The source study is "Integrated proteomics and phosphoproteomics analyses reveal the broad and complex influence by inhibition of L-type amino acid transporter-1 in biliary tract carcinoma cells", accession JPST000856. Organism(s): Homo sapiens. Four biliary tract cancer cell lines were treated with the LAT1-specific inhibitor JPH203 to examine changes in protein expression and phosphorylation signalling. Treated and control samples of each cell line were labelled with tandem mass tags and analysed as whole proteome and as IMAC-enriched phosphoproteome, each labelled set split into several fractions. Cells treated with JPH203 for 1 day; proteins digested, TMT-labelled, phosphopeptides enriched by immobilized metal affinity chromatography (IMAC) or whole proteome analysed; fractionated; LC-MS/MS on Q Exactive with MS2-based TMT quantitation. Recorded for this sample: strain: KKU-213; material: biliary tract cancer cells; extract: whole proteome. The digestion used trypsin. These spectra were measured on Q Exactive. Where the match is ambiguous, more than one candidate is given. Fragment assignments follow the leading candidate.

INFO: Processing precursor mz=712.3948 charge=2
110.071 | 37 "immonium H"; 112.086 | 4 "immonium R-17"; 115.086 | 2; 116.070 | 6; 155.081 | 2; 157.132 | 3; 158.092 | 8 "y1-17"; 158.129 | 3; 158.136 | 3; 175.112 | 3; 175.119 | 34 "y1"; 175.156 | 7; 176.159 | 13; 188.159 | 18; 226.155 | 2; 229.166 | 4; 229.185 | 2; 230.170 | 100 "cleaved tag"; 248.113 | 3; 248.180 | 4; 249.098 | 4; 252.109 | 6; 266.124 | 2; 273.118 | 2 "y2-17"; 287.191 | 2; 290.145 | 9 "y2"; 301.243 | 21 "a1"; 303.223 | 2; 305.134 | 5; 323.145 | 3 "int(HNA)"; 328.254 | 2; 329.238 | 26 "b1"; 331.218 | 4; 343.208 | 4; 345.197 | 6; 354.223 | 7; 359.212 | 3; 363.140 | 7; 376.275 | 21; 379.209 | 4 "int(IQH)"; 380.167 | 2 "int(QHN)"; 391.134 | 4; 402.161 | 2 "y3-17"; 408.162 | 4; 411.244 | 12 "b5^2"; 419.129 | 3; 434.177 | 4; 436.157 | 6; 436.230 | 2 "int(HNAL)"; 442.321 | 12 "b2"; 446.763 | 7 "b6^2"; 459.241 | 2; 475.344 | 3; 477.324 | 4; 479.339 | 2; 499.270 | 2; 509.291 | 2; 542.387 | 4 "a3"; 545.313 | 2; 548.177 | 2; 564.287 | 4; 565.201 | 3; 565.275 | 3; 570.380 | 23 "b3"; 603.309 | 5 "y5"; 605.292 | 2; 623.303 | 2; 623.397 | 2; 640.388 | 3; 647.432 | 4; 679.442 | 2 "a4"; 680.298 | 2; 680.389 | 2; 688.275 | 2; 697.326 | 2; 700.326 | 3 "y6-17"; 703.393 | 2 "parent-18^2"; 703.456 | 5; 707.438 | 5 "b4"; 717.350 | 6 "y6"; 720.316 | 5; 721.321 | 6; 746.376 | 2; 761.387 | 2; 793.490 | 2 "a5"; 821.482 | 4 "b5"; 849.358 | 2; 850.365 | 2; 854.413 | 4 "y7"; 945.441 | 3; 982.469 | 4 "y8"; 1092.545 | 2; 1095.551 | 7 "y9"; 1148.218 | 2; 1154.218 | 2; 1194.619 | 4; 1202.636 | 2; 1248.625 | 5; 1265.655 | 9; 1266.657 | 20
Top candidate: (+229.16)-VIQHNALEDR
Chance of being right: 0.99
Calculated monoisotopic mass: 1422.7782 Da
Precursor mass error: -2.2 ppm
Explained intensity: 55%
Bonds covered: 8 of 9
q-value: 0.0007